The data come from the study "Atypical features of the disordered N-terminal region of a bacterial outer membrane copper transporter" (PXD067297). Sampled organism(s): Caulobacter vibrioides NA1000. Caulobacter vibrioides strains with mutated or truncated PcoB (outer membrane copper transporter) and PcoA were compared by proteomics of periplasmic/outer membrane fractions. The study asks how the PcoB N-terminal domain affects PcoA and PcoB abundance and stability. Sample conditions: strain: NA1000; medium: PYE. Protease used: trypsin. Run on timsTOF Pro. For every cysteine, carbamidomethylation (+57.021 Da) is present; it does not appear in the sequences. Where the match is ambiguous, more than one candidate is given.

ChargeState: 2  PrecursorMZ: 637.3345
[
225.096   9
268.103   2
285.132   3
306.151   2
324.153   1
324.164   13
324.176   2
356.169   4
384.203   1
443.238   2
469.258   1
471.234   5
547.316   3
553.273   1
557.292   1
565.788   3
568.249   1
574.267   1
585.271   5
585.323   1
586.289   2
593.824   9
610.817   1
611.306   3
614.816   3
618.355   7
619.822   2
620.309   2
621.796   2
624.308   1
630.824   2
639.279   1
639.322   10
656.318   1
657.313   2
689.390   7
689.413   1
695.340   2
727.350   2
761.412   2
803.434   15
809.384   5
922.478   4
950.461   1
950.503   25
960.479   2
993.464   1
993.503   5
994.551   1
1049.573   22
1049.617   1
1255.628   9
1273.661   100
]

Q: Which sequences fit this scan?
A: SHVFNAATVATR
Match confidence: 99%

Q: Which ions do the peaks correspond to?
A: b2 at 225.096, b3-H2O at 306.151, b3 at 324.164, internal-HVF at 384.203, a4 at 443.238, b4 at 471.234, y5 at 547.316, b5-NH3 at 568.249, b5 at 585.271, y11++ at 593.824, y6 at 618.355, b6-NH3 at 639.279, b6 at 656.318, y7 at 689.390, b7 at 727.350, y8 at 803.434, y9 at 950.503, y10 at 1049.573, p at 1273.661

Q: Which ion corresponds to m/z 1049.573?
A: Identity of m/z 1049.573: y10 - the last 10 residues (VFNAATVATR), charge 1+.

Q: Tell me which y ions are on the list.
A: y5, y6, y7, y8, y9, y10 and y11.

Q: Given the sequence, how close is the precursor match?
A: The calculated m/z comes out at 637.3360, for an error of -2.4 ppm.